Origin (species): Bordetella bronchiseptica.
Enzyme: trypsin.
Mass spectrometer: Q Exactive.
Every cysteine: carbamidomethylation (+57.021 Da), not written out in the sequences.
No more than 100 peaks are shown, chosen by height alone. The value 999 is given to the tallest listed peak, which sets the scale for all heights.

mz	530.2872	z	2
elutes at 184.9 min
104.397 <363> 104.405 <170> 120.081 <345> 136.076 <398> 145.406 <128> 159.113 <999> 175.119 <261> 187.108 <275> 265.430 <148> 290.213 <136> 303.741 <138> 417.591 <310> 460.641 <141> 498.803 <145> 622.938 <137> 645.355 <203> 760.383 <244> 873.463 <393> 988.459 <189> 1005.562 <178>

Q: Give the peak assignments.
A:
159.113  a2
175.119  y1
187.108  b2
645.355  y5
760.383  y6
873.463  y7

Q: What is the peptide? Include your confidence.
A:
- SVIDDLLQ[+0.9840]R [0.95]

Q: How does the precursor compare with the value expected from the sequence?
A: The theoretical value, m/z 530.2877, yields a relative error of -0.9 ppm.

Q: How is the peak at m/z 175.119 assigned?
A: m/z 175.119 is assigned as y1, that is, the last residue (R), charge 1+.

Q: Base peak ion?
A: m/z 159.113 is a2: the first 2 residues (SV), charge 1+, minus CO.

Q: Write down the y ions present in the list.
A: y1, y5, y6 and y7.